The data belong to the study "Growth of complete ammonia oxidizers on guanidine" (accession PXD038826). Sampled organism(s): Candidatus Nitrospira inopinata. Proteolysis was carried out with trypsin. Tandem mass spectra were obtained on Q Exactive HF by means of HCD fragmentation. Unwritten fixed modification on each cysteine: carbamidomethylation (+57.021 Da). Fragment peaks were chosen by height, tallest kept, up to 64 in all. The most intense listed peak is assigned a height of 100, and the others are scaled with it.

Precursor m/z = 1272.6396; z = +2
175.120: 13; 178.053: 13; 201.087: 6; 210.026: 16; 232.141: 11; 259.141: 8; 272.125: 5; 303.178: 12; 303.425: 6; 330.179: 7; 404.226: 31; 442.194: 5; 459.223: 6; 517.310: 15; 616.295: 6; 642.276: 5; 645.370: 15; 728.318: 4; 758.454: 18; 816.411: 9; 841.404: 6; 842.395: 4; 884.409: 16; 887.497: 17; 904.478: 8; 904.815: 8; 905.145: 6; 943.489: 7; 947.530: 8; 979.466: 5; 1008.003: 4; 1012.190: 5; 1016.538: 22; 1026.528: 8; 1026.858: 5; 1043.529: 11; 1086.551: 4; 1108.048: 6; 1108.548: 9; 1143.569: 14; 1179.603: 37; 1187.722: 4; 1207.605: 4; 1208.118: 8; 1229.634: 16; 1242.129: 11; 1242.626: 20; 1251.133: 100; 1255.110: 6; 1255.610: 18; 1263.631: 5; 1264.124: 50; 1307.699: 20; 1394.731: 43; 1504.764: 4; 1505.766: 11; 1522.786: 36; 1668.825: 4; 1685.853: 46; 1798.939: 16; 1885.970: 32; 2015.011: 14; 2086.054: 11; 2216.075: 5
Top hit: SK[Carbamyl]AEAESLYQSKYEELQITAGR - probable
PTMs: carbamylation on K2 | Molecular formula: C109H174N30O40 | Monoisotopic mass: 2543.2504 Da | Share of listed intensity explained: 65% | Protein match: Keratin, type II cytoskeletal 1 (KRT1, P04264) | Residues: 365-386 | Organism: Homo sapiens | Observed mass: 2543.265 Da | Residues the ladder does not order: S1-K2
Annotated peaks:
175.120: 13 = y(1); 178.053: 13 = ?; 201.087: 6 = internal-AE; 210.026: 16 = ?; 232.141: 11 = y(2); 259.141: 8 = b(2); 272.125: 5 = internal-AEA; 303.178: 12 = y(3); 303.425: 6 = ?; 330.179: 7 = b(3); 404.226: 31 = y(4); 442.194: 5 = b(4)-NH3; 459.223: 6 = b(4); 517.310: 15 = y(5); 616.295: 6 = ?; 642.276: 5 = b(6)-NH3; 645.370: 15 = y(6); 728.318: 4 = b(7)-H2O; 758.454: 18 = y(7); 816.411: 9 = ?; 841.404: 6 = b(8)-H2O; 842.395: 4 = b(8)-NH3; 884.409: 16 = ?; 887.497: 17 = y(8); 904.478: 8 = ?; 904.815: 8 = ?; 905.145: 6 = ?; 943.489: 7 = y(16)^2; 947.530: 8 = ?; 979.466: 5 = ?; 1008.003: 4 = y(17)^2; 1012.190: 5 = ?; 1016.538: 22 = y(9); 1026.528: 8 = ?; 1026.858: 5 = ?; 1043.529: 11 = y(18)^2; 1086.551: 4 = ?; 1108.048: 6 = y(19)^2; 1108.548: 9 = y(19)^2 M+1; 1143.569: 14 = y(20)^2; 1179.603: 37 = y(10); 1187.722: 4 = ?; 1207.605: 4 = ?; 1208.118: 8 = ?; 1229.634: 16 = ?; 1242.129: 11 = ?; 1242.626: 20 = ?; 1251.133: 100 = ?; 1255.110: 6 = ?; 1255.610: 18 = ?; 1263.631: 5 = precursor-H2O^2; 1264.124: 50 = precursor-NH3^2; 1307.699: 20 = y(11); 1394.731: 43 = y(12); 1504.764: 4 = ?; 1505.766: 11 = y(13)-NH3; 1522.786: 36 = y(13); 1668.825: 4 = y(14)-NH3; 1685.853: 46 = y(14); 1798.939: 16 = y(15); 1885.970: 32 = y(16); 2015.011: 14 = y(17); 2086.054: 11 = y(18); 2216.075: 5 = ?